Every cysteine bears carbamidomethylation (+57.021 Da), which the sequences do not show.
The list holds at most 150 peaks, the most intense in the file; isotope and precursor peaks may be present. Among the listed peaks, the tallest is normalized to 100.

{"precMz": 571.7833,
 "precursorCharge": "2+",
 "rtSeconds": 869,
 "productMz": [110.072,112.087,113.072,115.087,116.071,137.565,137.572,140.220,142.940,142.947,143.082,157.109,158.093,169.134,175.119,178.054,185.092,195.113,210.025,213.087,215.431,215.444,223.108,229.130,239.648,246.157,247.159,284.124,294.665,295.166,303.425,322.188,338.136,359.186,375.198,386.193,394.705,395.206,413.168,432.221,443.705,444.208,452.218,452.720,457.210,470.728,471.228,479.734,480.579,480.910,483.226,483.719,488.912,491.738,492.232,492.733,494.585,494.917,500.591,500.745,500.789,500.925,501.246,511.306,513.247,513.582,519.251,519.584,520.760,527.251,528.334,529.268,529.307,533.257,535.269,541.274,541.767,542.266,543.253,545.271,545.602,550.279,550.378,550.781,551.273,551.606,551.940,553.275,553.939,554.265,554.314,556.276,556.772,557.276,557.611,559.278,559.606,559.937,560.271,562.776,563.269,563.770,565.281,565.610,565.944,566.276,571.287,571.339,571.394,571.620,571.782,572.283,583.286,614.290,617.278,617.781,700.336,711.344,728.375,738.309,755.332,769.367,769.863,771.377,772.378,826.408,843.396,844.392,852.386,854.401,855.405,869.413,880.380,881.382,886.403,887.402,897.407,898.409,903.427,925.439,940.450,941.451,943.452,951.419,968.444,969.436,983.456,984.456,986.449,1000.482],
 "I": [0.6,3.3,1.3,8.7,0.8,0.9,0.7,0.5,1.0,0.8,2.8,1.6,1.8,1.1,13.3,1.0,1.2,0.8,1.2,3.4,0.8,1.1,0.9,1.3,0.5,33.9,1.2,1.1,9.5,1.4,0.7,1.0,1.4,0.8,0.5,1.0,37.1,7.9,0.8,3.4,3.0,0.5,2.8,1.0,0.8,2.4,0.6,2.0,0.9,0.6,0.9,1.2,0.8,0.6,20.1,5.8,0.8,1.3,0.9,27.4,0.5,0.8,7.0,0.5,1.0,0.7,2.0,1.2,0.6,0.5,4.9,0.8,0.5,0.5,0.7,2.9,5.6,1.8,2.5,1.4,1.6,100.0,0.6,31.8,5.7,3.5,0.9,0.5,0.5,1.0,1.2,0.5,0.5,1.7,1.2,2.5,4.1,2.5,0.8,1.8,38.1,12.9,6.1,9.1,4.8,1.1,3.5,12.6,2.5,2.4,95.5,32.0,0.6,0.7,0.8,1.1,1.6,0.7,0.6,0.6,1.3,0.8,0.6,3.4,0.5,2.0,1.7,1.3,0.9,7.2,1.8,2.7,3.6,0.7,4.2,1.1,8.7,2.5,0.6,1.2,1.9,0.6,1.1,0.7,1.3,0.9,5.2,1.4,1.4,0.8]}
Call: [Carbamyl]-VPDAERGEAR
Confidence: probable
Could also be: none found
Modified residues: carbamylation on the N-terminus
Molecular formula: C45H75N17O18
Monoisotopic mass: 1141.5476 Da
Mass error: +3.9 ppm
Cleavages seen: 9 of 9
From protein: Cytochrome c domain-containing protein (NITINOP_3148, A0A0S4KY46)
Location: 36-45
Species: Candidatus Nitrospira
Observed mass: 1141.552 Da
Stretches of unproven order: none
Assignments: 571.782 [precursor(2+)], 563.269 [precursor-17(2+)], 394.705 [y7(2+)], 246.157 [y2], 572.283 [precursor(2+) iso1], 500.745 [y9(2+)], 492.232 [y9-17(2+)], 175.119 [y1], 563.770 [precursor-17(2+) iso1], 294.665 [y5(2+)], 115.087 [a1], 897.407 [b8], 395.206 [y7(2+) iso1], 501.246 [y9(2+) iso1], 492.733 [y9-17(2+) iso1], 983.456 [y9-17], 886.403 [y8-17], 880.380 [b8-17], 213.087 [internal PD], 432.221 [y4], 771.377 [y7-17], 112.087 [immonium R-17], 443.705 [y8-17(2+)], 143.082 [b1], 452.218 [y8(2+)], 869.413 [a8], 898.409 [b8 iso1], 940.450 [a9], 158.093 [y1-17], 562.776 [precursor-18(2+)], 157.109 [y1-18], 700.336 [y6-17], 295.166 [y5(2+) iso1], 984.456 [y9-17 iso1], 229.130 [y2-17], 968.444 [b9], 185.092 [internal PD-28], 247.159 [y2 iso1], 284.124 [internal PDA], 887.402 [y8-17 iso1], 386.193 [y7-17(2+)], 452.720 [y8(2+) iso1], 413.168 [internal PDAE], 359.186 [y6(2+)], 1000.482 [y9], 881.382 [b8-17 iso1], 711.344 [b6], 951.419 [b9-17], 941.451 [a9 iso1], 491.738 [y9-18(2+)], 903.427 [y8], 772.378 [y7-17 iso1], 375.198 [y3], 444.208 [y8-17(2+) iso1]

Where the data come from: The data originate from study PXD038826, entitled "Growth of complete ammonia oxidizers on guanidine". The material is from Candidatus Nitrospira inopinata. The proteins underwent trypsin digestion. These are HCD spectra acquired on Q Exactive HF.